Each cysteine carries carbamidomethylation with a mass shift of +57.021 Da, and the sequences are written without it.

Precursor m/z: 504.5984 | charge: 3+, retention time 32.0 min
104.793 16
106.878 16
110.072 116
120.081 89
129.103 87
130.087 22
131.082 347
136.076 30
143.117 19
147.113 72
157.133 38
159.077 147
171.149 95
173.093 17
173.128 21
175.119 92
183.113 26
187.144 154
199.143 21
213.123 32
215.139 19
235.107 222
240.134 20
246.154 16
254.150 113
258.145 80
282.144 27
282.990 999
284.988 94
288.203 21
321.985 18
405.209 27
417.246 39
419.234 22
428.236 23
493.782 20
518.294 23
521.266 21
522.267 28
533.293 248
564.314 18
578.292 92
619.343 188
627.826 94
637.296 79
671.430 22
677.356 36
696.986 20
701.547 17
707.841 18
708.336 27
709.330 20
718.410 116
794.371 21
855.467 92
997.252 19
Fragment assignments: [(110.072, "imm(H)"), (131.082, "a2"), (159.077, "b2"), (175.119, "y1"), (240.134, "b3-H2O"), (258.145, "b3"), (405.209, "y3"), (419.234, "y7-H2O++"), (428.236, "y7++"), (518.294, "y4"), (521.266, "y9++"), (578.292, "y10++"), (619.343, "y5"), (627.826, "y11++"), (677.356, "y12++"), (718.410, "y6"), (794.371, "b8"), (855.467, "y7")]
Matches:
1. SAVVNGEHVTITER	confident, 99%
PTMs: none
Share of listed intensity explained: 35%
Cleavages seen: 10 of 13
Observed mass: 1510.773 Da

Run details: Sample conditions: organism: Helicobacter pylori. Proteins were subjected to digestion with trypsin.